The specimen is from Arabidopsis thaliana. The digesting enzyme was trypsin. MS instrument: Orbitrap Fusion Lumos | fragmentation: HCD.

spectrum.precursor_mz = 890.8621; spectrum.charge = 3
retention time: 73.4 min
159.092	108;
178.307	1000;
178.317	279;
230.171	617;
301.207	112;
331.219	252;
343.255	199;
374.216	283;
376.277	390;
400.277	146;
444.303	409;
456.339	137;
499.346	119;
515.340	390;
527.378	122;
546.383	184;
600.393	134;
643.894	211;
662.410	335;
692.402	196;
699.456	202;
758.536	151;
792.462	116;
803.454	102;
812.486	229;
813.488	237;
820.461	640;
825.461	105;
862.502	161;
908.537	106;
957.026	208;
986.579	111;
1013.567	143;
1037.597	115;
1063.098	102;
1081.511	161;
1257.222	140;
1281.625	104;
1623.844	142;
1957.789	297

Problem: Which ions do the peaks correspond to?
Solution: tag ion = 230.17; b1 = 343.26; y1 = 376.28; b2 = 456.34; b3 = 527.38; y3 = 546.38; b8(2+) = 643.89; y5 = 758.54; b14(2+) = 957.03; y14(2+) = 986.58; b15(2+) = 1013.57; b16(2+) = 1063.10

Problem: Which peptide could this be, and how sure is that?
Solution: (+229.16)-LLAGDK(+229.16)TEPQGQTDLVAVK(+229.16)
Probability: 0.99

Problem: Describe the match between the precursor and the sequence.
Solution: Error +2.7 ppm vs. calculated m/z 890.8597.

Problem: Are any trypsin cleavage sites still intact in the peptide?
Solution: The sequence shows 1: after K6.

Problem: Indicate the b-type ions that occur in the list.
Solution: b1, b2, b3, b8, b14, b15 and b16.

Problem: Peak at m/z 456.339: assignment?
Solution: For m/z 456.339, the assignment is b2: the first 2 residues (LL), charge 1+.